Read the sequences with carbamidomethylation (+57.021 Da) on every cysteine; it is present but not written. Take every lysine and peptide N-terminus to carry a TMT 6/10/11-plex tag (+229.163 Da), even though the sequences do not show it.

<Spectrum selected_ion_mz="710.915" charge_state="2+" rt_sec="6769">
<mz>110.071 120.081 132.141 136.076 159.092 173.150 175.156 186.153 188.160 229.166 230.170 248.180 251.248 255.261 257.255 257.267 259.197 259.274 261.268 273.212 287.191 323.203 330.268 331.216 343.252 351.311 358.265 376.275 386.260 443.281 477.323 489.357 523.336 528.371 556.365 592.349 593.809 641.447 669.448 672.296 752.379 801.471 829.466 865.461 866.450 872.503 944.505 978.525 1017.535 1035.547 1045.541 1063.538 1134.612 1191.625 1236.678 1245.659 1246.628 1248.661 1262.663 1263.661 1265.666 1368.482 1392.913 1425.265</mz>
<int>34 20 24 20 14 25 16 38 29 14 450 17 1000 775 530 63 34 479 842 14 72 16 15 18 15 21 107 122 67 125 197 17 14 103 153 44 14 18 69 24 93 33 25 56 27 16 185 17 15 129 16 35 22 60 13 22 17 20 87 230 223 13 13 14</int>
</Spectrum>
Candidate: GVGLLCDTK (99%)
Mods: only the fixed ones | Elemental formula: C56[13C]8H111N13[15N]2O18S | Calculated monoisotopic mass: 1419.8161 Da | Share of listed intensity explained: 27% | Bond coverage: 8 of 8 | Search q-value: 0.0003 | Source protein: Dynein heavy chain, axonemal (MGAL_10B085544, A0A8B6FT09) | Observed mass: 1419.815 Da
Fragment annotation: 230.170 whole tag; 259.197 a1; 287.191 b1; 358.265 a2; 376.275 y1; 386.260 b2; 443.281 b3; 477.323 y2; 528.371 a4; 556.365 b4; 592.349 y3; 669.448 b5; 752.379 y4; 865.461 y5; 944.505 b7

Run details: The analysed material came from Mytilus galloprovincialis. Experimental condition: run type: fraction series; material: gills; mixed conditions: control, solvent control (acetone) and TDCPP 10 µg/L at 7 and 28 days; extract: high pH reversed-phase peptide fraction; fraction: fraction 5. Digest: trypsin. The mass spectrometer used for acquisition was LTQ Orbitrap Elite.